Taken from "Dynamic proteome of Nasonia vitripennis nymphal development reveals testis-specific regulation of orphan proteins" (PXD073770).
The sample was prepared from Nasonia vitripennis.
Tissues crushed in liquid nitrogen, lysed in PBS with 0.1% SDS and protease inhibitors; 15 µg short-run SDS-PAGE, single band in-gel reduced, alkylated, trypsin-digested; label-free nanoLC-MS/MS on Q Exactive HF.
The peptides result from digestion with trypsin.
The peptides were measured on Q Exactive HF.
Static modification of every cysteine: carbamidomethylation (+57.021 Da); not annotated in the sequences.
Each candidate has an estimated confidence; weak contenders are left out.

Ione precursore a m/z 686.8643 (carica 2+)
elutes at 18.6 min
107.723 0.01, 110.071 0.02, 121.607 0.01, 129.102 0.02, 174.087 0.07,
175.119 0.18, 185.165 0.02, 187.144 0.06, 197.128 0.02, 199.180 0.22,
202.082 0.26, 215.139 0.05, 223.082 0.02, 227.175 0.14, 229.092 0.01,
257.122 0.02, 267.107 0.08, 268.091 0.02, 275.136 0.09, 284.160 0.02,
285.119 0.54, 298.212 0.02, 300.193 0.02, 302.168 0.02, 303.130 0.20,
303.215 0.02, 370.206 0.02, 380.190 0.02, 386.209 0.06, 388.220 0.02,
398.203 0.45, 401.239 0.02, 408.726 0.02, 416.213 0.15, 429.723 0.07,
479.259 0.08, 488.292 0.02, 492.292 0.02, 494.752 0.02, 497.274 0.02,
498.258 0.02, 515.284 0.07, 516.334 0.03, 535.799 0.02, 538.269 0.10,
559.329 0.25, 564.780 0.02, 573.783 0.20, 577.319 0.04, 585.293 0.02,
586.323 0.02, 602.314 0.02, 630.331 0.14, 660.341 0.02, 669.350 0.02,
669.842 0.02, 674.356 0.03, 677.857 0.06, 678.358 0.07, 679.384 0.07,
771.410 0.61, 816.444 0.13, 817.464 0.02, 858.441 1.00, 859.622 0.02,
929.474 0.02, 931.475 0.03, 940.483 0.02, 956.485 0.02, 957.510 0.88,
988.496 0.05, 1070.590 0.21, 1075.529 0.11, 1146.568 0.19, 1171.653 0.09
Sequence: NSTIVSPDAGGAKR - high
Modified residues: none
Chemical formula: C56H97N19O21
Calculated mass: 1371.7106 Da
Explained intensity: 76%
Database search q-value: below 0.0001
Measured neutral mass: 1371.714 Da
Order taken from the database: N1-S2, G10-A12
Fragment annotation:
y9	858.44
y10	957.51
y8	771.41
b3-H2O	285.12
b4-H2O	398.20
b2	202.08
y6	559.33
y11	1070.59
b3	303.13
y1	175.12
b4	416.21
a3	275.14
y12	1171.65
y10²⁺	479.26
a2	174.09
prec-H2O²⁺ isotope	678.36
b5	515.28
y9²⁺	429.72
y8²⁺	386.21
prec-H2O²⁺	677.86
int(TI-CO)	187.14
int(TI)	215.14
y12-H2O²⁺	577.32
y7	674.36
b5-H2O	497.27
y12²⁺	586.32
y2	303.22
int(TI-H2O)	197.13
int(VSP)	284.16
y5	488.29
b6	602.31
int(IVS)	300.19
a4	388.22
b5-NH3	498.26
int(STI)	302.17
b6-NH3	585.29
int(AGGA)	257.12
int(STIV)	401.24
y11²⁺	535.80
y10-NH3	940.48
Probably co-isolated: LLASGDHYVNKR [z=2] - b2 227.18, b3 298.21, y5 679.38, y6 816.44, y7 931.48, b9 956.49, y8 988.50, y9 1075.53, y10 1146.57